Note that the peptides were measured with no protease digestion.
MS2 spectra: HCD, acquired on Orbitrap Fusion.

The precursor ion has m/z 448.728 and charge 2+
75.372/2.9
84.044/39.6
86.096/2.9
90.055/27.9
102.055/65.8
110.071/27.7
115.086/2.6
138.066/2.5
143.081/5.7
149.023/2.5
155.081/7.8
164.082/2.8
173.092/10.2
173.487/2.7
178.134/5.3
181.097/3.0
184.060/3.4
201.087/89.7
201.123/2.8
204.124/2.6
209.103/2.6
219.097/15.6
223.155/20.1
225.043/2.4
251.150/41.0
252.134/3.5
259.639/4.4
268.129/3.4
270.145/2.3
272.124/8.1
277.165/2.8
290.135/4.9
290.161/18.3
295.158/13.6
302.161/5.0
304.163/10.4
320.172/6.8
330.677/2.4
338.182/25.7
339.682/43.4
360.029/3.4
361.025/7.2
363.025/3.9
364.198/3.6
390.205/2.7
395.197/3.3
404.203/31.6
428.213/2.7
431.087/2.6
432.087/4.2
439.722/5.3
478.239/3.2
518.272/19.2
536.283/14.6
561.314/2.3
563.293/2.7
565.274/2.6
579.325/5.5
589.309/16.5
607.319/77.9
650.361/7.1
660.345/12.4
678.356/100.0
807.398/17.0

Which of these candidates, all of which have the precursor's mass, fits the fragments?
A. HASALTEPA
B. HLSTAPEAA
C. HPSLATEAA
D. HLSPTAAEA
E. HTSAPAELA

(D)
b and y ions matched to peaks: 4 for A, 8 for B, 6 for C, 12 for D and 4 for E.

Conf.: 0.99
Matched peaks:
- b7+, 678.356
- y2-H2O+, 201.087
- b6+, 607.319
- immonium E, 102.055
- b7++, 339.682
- b2+, 251.150
- immonium E-H2O, 84.044
- b8++, 404.203
- y1+, 90.055
- immonium H, 110.071
- b3+, 338.182
- a2+, 223.155
- b5-H2O+, 518.272
- b8+, 807.398
- b6-H2O+, 589.309
- y2+, 219.097
- b5+, 536.283
- b6-H2O++, 295.158
- b7-H2O+, 660.345
- b6++, 304.163
- internal TA, 173.092
- y3-H2O+, 272.124
- internal TA-H2O, 155.081
- a7+, 650.361
- b3-H2O+, 320.172
- internal AA, 143.081
- a6+, 579.325
- p-H2O++, 439.722
- y3+, 290.135
- b5-H2O++, 259.639
- internal PTA-H2O, 252.134
- b8-H2O++, 395.197
- immonium L/I, 86.096
- internal LS, 201.123
- internal AA-CO, 115.086
- b7-H2O++, 330.677
- internal PTA, 270.145